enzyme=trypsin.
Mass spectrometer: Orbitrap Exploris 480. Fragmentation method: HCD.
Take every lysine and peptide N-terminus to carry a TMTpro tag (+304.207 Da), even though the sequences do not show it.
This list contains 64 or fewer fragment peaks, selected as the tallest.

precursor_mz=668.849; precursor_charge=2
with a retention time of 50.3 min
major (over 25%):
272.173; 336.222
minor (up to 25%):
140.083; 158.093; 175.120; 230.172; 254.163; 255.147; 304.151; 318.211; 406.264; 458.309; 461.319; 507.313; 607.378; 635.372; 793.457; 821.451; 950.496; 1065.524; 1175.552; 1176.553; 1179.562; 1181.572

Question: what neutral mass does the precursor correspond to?
A neutral mass of 1335.683 Da follows from (m/z − 1.00728) × 2.

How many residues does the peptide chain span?
It has 8 residues.

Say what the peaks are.
175.12 is y1 | 272.17 is y2 | 406.26 is b1 | 507.31 is b2 | 635.37 is b3 | 821.45 is b4 | 950.50 is b5 | 1065.52 is b6 | 158.09 is y1-NH3 | 254.16 is y2-H2O | 255.15 is y2-NH3 | 607.38 is a3 | 793.46 is a4

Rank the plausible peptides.
TTQWEDPR, 99%

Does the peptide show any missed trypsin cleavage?
Missed cleavages: none.